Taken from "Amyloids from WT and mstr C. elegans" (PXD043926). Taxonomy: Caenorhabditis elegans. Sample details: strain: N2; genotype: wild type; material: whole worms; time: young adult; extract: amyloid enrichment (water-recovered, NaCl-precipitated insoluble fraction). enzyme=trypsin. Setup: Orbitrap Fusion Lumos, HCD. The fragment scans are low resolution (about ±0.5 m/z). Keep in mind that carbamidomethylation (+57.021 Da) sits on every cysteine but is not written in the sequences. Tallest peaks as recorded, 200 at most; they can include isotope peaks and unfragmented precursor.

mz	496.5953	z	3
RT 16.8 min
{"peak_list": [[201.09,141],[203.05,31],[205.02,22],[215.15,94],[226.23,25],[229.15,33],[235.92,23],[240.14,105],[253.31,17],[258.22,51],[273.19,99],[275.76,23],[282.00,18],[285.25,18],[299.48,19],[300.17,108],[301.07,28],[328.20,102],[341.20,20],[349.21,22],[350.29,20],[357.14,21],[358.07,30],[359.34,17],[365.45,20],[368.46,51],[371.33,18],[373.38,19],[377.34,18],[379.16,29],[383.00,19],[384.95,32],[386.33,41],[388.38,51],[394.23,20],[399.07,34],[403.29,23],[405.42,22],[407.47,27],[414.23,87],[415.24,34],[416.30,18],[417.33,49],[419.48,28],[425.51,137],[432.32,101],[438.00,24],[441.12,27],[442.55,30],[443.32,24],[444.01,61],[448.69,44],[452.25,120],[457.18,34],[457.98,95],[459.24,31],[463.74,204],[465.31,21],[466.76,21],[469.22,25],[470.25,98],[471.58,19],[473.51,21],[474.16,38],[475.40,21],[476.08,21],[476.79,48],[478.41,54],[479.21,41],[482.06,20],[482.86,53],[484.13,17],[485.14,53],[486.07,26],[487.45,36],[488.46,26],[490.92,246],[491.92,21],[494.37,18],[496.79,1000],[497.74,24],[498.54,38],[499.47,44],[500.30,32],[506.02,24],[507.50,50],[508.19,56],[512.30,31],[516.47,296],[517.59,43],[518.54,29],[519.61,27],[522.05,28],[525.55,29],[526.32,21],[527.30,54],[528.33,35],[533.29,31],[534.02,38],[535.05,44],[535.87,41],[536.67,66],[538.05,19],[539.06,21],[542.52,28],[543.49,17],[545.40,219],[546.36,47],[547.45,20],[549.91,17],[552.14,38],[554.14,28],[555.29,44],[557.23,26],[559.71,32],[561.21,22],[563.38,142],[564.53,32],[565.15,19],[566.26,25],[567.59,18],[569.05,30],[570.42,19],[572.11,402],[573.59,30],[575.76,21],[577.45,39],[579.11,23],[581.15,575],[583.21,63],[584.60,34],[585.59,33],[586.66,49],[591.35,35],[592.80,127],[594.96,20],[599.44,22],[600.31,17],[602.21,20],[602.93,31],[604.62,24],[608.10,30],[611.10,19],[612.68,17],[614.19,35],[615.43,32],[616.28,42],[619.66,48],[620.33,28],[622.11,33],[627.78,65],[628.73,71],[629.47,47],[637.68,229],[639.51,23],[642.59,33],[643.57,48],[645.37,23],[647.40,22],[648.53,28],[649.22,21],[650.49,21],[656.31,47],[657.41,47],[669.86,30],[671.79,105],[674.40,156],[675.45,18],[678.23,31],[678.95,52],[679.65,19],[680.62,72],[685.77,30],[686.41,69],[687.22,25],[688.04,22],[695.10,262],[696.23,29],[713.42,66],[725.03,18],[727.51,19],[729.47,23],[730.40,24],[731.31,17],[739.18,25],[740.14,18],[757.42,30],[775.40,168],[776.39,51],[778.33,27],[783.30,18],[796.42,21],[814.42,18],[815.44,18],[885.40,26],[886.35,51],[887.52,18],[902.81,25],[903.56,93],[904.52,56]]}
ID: [Acetyl]-GDIEKQTEIREK
Certainty: very high, 99%
Chemical formula: C62H106N18O24; Mass error: +0.9 ppm; Bonds covered: 9 of 11; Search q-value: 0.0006
Assigned peaks:
m/z 581.15: y9++
m/z 516.47: y8++
m/z 695.10: y11++
m/z 490.92: p-H2O+++
m/z 637.68: y10++
m/z 545.40: y4
m/z 775.40: y6
m/z 674.40: y5
m/z 452.25: y7++
m/z 300.17: a3
m/z 328.20: b3
m/z 432.32: y3
m/z 273.19: y4++
m/z 215.15: b2
m/z 903.56: y7
m/z 713.42: b6
m/z 904.52: y7 isotope
m/z 388.38: y6++
m/z 258.22: y2-H2O
m/z 776.39: y6 isotope
m/z 546.36: y4 isotope
m/z 657.41: y5-NH3
m/z 814.42: b7
m/z 675.45: y5 isotope